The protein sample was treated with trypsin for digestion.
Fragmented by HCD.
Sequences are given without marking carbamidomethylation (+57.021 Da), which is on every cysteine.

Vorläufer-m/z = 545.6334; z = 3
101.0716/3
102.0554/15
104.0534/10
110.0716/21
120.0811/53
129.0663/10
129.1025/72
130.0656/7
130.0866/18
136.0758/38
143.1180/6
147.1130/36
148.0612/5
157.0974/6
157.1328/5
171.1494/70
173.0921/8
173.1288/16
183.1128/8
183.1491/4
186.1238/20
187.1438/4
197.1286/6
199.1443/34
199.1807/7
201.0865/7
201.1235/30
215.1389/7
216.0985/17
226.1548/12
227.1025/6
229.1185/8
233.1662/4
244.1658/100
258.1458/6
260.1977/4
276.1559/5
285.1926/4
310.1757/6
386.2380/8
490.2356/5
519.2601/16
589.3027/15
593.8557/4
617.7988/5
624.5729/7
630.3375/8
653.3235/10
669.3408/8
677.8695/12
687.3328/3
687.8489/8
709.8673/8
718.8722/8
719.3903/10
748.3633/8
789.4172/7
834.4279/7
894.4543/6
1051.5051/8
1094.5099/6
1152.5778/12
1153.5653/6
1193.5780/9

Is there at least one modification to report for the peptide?
No modification to report.

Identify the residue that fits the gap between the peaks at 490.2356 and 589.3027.
They sit 99.0671 apart, and that matches valine (V) (residue mass 99.0684).

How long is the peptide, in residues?
Residues: 15.

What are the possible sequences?
VVVGKTFDSIVMDPK (0.99)

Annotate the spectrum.
147.1130 (y1); 244.1658 (y2); 490.2356 (y4); 589.3027 (y5); 789.4172 (y7); 1051.5051 (y9); 669.3408 (y12²⁺); 718.8722 (y13²⁺); 199.1443 (b2); 129.1025 (y1-H2O); 130.0866 (y1-NH3); 226.1548 (y2-H2O); 709.8673 (y13-H2O²⁺); 233.1662 (b5-H2O²⁺); 630.3375 (b12-NH3²⁺); 687.8489 (b13-NH3²⁺); 171.1494 (a2); 157.0974 (internal VG); 173.1288 (internal SI-CO); 183.1128 (internal SI-H2O); 186.1238 (internal GK); 201.1235 (internal SI); 285.1926 (internal VGK); 386.2380 (internal VGKT); 104.0534 (imm M); 120.0811 (imm F)

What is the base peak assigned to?
The signal at m/z 244.1658 is annotated y2: the last 2 residues (PK), charge 1+.

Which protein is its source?
Protein disulfide-isomerase A4 (PDIA4, P13667), residues 529 to 543.

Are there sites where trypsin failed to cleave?
1; cleavage was missed after K5.

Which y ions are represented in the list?
y1, y2, y4, y5, y7, y9, y12 and y13.